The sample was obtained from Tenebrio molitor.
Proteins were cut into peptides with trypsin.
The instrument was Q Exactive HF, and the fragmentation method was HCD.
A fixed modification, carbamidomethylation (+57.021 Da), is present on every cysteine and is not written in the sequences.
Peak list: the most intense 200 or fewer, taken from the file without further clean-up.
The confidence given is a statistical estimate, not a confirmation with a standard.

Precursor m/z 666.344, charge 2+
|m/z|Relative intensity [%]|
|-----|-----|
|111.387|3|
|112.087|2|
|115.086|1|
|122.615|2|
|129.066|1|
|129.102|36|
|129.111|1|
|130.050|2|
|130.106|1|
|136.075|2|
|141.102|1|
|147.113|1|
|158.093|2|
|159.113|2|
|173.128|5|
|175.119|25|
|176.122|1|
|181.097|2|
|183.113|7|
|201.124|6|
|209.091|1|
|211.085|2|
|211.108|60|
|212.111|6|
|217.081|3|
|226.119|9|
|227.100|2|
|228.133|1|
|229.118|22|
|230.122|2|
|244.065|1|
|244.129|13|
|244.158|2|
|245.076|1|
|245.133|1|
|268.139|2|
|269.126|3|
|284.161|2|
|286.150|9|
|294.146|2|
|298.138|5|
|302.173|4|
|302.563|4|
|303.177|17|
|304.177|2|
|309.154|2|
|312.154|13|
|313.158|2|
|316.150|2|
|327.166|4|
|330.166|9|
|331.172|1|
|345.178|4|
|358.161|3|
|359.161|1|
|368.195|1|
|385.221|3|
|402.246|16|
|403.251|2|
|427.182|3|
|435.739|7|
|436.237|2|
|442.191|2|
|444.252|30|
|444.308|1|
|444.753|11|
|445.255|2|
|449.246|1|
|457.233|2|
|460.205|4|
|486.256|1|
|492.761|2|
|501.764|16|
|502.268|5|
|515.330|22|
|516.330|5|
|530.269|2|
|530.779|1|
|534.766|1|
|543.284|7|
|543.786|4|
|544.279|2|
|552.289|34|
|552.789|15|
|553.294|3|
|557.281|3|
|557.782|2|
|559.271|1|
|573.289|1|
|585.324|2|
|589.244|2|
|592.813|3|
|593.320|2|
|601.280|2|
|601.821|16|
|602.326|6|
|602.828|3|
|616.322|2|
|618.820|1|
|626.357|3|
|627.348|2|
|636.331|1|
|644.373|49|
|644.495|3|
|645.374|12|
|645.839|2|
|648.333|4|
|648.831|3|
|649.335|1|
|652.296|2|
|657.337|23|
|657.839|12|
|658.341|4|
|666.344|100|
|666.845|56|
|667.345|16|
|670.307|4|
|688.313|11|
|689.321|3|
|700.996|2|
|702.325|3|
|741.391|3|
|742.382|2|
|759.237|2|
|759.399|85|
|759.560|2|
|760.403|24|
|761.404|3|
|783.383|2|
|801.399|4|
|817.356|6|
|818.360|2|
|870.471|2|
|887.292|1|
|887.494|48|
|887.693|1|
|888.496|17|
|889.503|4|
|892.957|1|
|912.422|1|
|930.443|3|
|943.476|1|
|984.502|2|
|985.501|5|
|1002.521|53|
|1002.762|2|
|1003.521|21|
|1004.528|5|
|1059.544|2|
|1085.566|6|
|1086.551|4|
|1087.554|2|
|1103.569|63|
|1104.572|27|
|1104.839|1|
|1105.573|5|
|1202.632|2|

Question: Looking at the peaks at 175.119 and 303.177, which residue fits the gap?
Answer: Spacing 128.058 -> glutamine (Q), residue mass 128.059.

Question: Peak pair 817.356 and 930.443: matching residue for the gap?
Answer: They sit 113.087 apart, and that matches leucine or isoleucine (L/I) (residue mass 113.084).

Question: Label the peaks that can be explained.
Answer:
- y1 +R, 175.119
- y2 +Q, 303.177
- y3 +V, 402.246
- y4 +L, 515.330
- y5 +E, 644.373
- y6 +D, 759.399
- y7 +K, 887.494
- y7++, 444.252
- y8 +D, 1002.521
- y8++, 501.764
- y9 +T, 1103.569
- y9++, 552.289
- y10 +V, 1202.632
- y10++, 601.821
- b1 +[Acetyl]-S, 130.050
- b2 +V, 229.118
- b3 +T, 330.166
- b5 +DK, 573.289
- b6 +D, 688.313
- b7 +E, 817.356
- b8 +L, 930.443
- y1-NH3, 158.093
- y2-NH3, 286.150
- y3-NH3, 385.221
- y5-H2O, 626.357
- y5-NH3, 627.348
- y6-H2O, 741.391
- y7-NH3, 870.471
- y7-NH3++, 435.739
- y8-H2O, 984.502
- y8-NH3, 985.501
- y8-H2O++, 492.761
- y9-H2O, 1085.566
- y9-NH3, 1086.551
- y9-H2O++, 543.284
- y10-H2O++, 592.813
- b2-H2O, 211.108
- b3-H2O, 312.154
- b4-H2O, 427.182
- b6-H2O, 670.307
- b8-H2O, 912.422
- a2, 201.124
- a3, 302.173
- p-H2O++, 657.337
- p++, 666.344
- internal TD, 217.081
- internal VQ, 228.133
- internal DK, 244.129
- internal DE, 245.076
- internal VTD-H2O, 298.138
- internal VTD, 316.150
- internal TDK-H2O, 327.166
- internal TDK, 345.178
- internal DEL, 358.161
- internal DELV, 457.233
- internal TDKD, 460.205
- internal KDEL, 486.256
- immonium R-NH3, 112.087
- y1 isotope, 176.122
- b2-H2O isotope, 212.111
- b2 isotope, 230.122
- internal DK isotope, 245.133
- b3-H2O isotope, 313.158
- b3 isotope, 331.172
- internal DEL isotope, 359.161
- y3 isotope, 403.251
- y7-NH3++ isotope, 436.237
- y7++ isotope, 444.753
- y7++ 2nd isotope, 445.255
- y8++ isotope, 502.268
- y4 isotope, 516.330
- y9-H2O++ isotope, 543.786
- y9++ isotope, 552.789
- y9++ 2nd isotope, 553.294
- y10-H2O++ isotope, 593.320
- y10++ isotope, 602.326
- y10++ 2nd isotope, 602.828
- y5 isotope, 645.374
- p-H2O++ isotope, 657.839
- p-H2O++ 2nd isotope, 658.341
- p++ isotope, 666.845
- p++ 2nd isotope, 667.345
- b6 isotope, 689.321
- y6 isotope, 760.403
- y6 2nd isotope, 761.404
- b7 isotope, 818.360
- y7 isotope, 888.496
- y7 2nd isotope, 889.503
- y8 isotope, 1003.521
- y8 2nd isotope, 1004.528
- y9-NH3 isotope, 1087.554
- y9 isotope, 1104.572
- y9 2nd isotope, 1105.573

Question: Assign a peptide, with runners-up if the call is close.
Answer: [Acetyl]-SVTDKDELVQR
Conf.: 0.99

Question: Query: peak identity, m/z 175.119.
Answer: m/z 175.119: y1, the last residue (R), charge 1+.

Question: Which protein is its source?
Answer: 14-3-3 protein zeta (GEV33_003714, A0A8J6LF42), residues 946 to 956 (other genes whose proteins hold it: 1).